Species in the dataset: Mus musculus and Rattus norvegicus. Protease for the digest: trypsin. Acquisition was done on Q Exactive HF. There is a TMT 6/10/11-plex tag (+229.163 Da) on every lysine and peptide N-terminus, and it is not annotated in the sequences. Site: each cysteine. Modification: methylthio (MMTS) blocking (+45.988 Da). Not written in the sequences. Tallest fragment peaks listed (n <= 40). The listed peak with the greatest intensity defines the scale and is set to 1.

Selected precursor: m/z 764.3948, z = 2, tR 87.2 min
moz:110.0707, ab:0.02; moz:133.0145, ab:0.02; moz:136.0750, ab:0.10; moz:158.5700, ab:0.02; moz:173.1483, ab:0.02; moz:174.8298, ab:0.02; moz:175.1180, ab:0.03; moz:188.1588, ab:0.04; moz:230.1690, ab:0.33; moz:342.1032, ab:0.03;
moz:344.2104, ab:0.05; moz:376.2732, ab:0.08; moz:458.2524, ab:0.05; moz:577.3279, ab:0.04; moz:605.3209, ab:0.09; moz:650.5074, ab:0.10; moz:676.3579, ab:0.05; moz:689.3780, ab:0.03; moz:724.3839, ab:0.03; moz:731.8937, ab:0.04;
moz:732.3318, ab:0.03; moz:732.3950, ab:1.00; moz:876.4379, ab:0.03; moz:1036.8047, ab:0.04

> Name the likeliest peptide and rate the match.
NNFAAEM[Oxidation]EK - 99%

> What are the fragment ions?
376.2732  y1
344.2104  b1
458.2524  b2
605.3209  b3
676.3579  b4
876.4379  b6
577.3279  a3
732.3950  parent-CH4SO^2+
230.1690  intact tag

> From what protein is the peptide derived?
Serine/threonine-protein kinase TAO1 (Taok1, Q5F2E8, Mus musculus), residues 505 to 513; the same sequence is also encoded elsewhere (other genes: 1).

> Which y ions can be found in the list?
y1.

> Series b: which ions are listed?
b1, b2, b3, b4 and b6.